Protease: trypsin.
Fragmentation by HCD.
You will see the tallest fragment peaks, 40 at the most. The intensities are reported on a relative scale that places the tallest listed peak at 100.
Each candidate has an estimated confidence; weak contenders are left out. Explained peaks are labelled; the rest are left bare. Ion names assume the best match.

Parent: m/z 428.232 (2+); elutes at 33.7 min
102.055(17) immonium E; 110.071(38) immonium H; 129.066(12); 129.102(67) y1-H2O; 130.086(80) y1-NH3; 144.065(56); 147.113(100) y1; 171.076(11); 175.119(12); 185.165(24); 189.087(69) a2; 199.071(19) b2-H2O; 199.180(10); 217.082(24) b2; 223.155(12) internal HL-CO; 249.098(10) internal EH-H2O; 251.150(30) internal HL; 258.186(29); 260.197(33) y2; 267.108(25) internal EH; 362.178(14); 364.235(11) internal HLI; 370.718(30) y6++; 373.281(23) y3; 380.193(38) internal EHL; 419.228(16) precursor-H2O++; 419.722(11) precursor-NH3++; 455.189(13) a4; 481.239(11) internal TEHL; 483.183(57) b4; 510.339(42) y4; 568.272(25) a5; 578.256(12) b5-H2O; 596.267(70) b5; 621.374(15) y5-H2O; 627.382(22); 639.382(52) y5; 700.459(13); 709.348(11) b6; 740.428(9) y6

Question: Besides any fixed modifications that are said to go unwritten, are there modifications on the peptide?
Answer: Nope.

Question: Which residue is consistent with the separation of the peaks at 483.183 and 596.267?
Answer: Subtraction gives 113.084, which matches the residue mass of leucine or isoleucine (L/I) (113.084).

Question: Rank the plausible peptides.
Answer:
#1 DTEHLIK	0.99

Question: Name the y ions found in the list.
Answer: y1, y2, y3, y4, y5 and y6.